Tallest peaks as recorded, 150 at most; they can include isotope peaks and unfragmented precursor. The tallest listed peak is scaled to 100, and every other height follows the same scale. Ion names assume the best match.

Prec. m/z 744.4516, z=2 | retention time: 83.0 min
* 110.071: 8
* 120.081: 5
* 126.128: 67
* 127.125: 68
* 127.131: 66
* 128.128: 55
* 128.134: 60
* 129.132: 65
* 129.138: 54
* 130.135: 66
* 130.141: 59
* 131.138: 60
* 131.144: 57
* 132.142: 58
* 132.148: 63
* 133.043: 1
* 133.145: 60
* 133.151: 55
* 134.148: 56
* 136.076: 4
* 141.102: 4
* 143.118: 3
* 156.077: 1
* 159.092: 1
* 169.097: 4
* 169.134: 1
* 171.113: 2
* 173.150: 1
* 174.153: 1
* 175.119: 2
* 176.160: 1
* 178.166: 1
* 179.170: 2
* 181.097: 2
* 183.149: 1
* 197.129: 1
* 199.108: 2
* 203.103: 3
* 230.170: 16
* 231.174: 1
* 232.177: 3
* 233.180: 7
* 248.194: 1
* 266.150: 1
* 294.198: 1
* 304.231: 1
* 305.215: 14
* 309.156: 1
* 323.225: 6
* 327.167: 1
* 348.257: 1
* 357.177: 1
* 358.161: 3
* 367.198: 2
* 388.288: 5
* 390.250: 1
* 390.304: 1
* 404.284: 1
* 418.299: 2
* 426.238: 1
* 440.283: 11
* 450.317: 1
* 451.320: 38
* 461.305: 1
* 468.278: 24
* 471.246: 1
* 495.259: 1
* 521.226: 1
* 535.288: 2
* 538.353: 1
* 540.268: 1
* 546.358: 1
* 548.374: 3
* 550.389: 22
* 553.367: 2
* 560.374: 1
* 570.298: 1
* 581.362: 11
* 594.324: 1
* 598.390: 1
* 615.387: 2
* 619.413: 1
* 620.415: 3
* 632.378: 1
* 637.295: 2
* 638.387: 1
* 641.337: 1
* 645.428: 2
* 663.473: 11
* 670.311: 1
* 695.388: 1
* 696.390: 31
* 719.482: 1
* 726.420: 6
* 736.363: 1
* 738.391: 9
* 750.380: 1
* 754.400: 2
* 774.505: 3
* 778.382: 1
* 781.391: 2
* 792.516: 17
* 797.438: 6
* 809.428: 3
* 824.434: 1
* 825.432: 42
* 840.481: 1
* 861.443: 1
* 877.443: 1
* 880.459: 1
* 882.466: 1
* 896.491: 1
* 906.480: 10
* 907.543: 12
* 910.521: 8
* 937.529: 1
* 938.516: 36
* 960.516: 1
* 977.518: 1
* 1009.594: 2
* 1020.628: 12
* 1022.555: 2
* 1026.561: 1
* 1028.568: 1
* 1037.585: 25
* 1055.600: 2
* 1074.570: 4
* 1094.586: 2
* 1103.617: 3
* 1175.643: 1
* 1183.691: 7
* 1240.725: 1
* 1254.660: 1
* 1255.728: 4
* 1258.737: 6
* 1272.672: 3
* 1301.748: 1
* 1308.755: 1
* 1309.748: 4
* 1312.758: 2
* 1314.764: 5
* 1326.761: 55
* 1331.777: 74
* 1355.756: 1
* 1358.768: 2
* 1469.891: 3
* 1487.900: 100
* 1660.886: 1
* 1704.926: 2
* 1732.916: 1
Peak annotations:
mz,ion
451.320,y1
550.389,y2
663.473,y3
792.516,y4
907.543,y5
1020.628,y6
468.278,b1
581.362,b2
696.390,b3
825.432,b4
938.516,b5
1037.585,b6
774.505,y4-H2O
440.283,a1
553.367,a2
797.438,a4
910.521,a5
1009.594,a6
1487.900,precursor
358.161,int(LDE)
471.246,int(LDEI)
136.076,immonium Y
305.215,whole tag
126.128,tag reporter
127.125,tag reporter
127.131,tag reporter
128.128,tag reporter
128.134,tag reporter
129.132,tag reporter
129.138,tag reporter
130.135,tag reporter
130.141,tag reporter
131.138,tag reporter
131.144,tag reporter
132.142,tag reporter
132.148,tag reporter
133.145,tag reporter
133.151,tag reporter
134.148,tag reporter
Call: [+304.2071]-YLDEIVK[+304.2071]
Confidence: 99%
Mods: a TMTpro tag on the N-terminus and a TMTpro tag on K7
Molecular formula: C57[13C]14H116N10[15N]4O19
Theoretical neutral mass: 1486.8892 Da
Matched intensity: 79%
Cleavages seen: 6 of 6
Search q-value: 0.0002
Source protein: Nucleoprotein TPR (Tpr, F1MA98)
Position in protein: 422-428
Species: Rattus norvegicus
Neutral mass: 1486.889 Da
Residues whose order the peaks leave open: none

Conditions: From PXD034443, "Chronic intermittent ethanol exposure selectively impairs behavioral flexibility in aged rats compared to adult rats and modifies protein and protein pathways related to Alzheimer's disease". The sample under study is from Rattus norvegicus. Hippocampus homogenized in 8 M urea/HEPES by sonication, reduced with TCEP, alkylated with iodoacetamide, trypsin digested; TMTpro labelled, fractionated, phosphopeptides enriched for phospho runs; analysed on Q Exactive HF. The sample: material: hippocampus; time: young adult (8 weeks old at start); tmt mix: ethanol gavage and water gavage rats; fraction: 3. Enzyme used for proteolysis: trypsin. The spectra were recorded on Q Exactive HF.